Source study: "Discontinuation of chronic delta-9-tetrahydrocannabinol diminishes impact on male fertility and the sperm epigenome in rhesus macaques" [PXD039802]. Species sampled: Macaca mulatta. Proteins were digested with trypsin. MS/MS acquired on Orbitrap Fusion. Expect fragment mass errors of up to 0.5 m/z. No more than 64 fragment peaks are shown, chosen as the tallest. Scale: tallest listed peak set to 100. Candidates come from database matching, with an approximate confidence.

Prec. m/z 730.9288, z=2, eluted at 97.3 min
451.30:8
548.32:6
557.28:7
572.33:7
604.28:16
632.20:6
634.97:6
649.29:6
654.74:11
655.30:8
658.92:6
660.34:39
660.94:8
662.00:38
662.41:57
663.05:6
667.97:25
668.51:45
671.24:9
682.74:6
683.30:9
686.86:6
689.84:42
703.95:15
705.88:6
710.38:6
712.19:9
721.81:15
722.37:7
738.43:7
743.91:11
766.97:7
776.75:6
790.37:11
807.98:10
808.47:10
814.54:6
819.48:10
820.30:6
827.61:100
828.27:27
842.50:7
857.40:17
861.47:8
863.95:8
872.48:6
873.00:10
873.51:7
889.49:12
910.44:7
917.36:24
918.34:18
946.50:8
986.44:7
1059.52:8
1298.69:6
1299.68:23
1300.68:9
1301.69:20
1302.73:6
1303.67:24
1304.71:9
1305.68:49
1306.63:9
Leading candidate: [+304.2071]-GLEWVGLIRN
Estimated confidence: likely
Observed mass: 1459.843 Da
Peak assignments: 857.40 (y(7)) | 604.28 (b(3)) | 721.81 (parent-18^2) | 889.49 (b(5)) | 790.37 (b(4)) | 671.24 (y(6)) | 1059.52 (b(7)) | 861.47 (a(5)) | 946.50 (b(6)) | 986.44 (y(8)) | 572.33 (y(5))